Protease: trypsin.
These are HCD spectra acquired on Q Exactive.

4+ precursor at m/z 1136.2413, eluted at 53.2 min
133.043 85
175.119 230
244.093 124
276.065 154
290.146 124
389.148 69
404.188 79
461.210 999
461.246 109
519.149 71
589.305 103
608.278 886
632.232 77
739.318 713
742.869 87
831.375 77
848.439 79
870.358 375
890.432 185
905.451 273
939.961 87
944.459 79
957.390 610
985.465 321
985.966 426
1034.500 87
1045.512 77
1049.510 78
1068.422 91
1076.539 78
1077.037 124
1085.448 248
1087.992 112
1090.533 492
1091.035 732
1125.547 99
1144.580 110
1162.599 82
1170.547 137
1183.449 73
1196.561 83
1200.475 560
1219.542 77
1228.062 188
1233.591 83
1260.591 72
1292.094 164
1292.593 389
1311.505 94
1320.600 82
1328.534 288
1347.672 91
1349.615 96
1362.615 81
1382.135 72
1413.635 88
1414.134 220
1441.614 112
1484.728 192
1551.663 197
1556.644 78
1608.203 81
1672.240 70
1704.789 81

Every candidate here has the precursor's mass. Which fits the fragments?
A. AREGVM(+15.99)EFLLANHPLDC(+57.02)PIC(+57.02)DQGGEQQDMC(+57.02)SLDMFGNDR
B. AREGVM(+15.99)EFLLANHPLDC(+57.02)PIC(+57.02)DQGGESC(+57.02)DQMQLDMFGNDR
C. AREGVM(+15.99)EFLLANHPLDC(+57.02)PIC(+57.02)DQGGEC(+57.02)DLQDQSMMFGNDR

AREGVM(+15.99)EFLLANHPLDC(+57.02)PIC(+57.02)DQGGEC(+57.02)DLQDQSMMFGNDR, option C. b and y ions matched in the spectrum: 19 for A, 19 for B and 26 for C.

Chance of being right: 99%
Annotation:
175.119	y1
290.146	y2
404.188	y3
461.210	y4
608.278	y5
739.318	y6
870.358	y7
957.390	y8
1085.448	y9
1200.475	y10
1328.534	y11
1441.614	y12
1556.644	y13
1049.510	b9
1162.599	b10
1347.672	b12
1484.728	b13
742.869	b13^2
905.451	b16^2
985.465	b17^2
1090.533	b19^2
1170.547	b20^2
1228.062	b21^2
1292.094	b22^2
1320.600	b23^2
1413.635	b25^2
1068.422	y9-17
1183.449	y10-17
1311.505	y11-17
1144.580	b10-18
1219.542	b21-17^2
244.093	int(DQ)
276.065	int(DC(+57.02))
389.148	int(LDC(+57.02))
133.043	C(cam) immonium
985.966	b17^2+i
1091.035	b19^2+i
1292.593	b22^2+i
1414.134	b25^2+i